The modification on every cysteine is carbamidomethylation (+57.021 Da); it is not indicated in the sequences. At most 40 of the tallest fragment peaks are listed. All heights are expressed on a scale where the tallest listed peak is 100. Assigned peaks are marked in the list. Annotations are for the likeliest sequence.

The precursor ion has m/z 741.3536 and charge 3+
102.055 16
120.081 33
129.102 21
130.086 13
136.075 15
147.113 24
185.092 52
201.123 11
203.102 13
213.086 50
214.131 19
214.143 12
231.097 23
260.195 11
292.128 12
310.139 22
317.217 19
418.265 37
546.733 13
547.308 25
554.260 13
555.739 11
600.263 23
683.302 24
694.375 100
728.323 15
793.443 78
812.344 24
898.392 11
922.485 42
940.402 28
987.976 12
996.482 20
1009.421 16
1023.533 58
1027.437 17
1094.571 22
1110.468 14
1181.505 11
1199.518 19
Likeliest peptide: unknown
Precursor neutral mass: 2221.039 Da

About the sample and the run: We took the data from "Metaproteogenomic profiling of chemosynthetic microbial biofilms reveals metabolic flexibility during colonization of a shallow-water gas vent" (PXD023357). Sample conditions: organism: microbial mat metagenome (Epsilon- and Gammaproteobacteria); material: filamentous microbial biofilm; setting: shallow-water marine gas vent, about 3 m depth; extract: total protein, Laemmli buffer and urea, in-gel trypsin digest; method: label-free nanoLC-MS/MS, C18, Q Exactive HF, data-dependent acquisition. Digestion was done with trypsin.